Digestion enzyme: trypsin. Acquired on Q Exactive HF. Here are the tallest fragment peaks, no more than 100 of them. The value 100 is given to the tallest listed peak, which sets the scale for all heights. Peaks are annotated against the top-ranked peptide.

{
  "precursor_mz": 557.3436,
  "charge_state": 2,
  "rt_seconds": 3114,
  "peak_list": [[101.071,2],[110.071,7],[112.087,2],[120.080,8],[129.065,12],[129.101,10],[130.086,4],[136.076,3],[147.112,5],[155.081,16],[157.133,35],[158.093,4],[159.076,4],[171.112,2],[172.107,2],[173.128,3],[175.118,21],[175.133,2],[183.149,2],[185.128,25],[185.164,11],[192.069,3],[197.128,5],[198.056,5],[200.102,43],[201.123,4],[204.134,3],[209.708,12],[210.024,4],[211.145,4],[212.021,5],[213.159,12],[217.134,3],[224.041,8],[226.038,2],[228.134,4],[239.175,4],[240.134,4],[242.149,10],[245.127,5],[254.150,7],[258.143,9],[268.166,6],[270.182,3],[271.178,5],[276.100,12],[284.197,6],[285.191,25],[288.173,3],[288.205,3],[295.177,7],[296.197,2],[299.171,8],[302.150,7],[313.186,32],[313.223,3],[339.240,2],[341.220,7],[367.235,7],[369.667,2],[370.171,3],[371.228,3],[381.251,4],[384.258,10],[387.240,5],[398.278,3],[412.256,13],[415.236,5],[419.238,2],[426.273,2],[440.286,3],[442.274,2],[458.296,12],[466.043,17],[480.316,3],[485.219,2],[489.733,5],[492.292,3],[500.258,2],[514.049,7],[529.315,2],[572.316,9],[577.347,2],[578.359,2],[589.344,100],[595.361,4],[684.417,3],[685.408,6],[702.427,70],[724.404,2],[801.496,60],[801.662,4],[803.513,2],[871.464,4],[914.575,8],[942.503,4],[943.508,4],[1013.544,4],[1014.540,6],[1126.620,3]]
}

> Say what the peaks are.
{"175.12": "y1", "288.21": "y2", "492.29": "y4", "589.34": "y5", "295.18": "y5++", "702.43": "y6", "801.50": "y7", "914.58": "y8", "129.07": "b2", "200.10": "b3", "313.19": "b4", "412.26": "b5", "158.09": "y1-NH3", "271.18": "y2-NH3", "572.32": "y5-NH3", "685.41": "y6-NH3", "101.07": "a2", "172.11": "a3", "285.19": "a4", "384.26": "a5", "155.08": "internal-PG", "183.15": "internal-LP-CO", "185.16": "internal-LV-CO", "211.15": "internal-LP", "213.16": "internal-LV", "242.15": "internal-GAL", "268.17": "internal-LPG", "302.15": "internal-PGF", "341.22": "internal-GALV", "367.24": "internal-VLPG", "415.24": "internal-LPGF", "112.09": "imm R-NH3", "120.08": "imm F"}

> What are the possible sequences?
AGALVLPGFLR, 99%
Likely also present: ALVTGVLAAFEHPTLK, 3+, precursor 556.32. Ions: y1 147.11, b2 185.13, b3 284.20, y4 458.30, y7 871.46, y8 942.50, y9 1013.54, y10 1126.62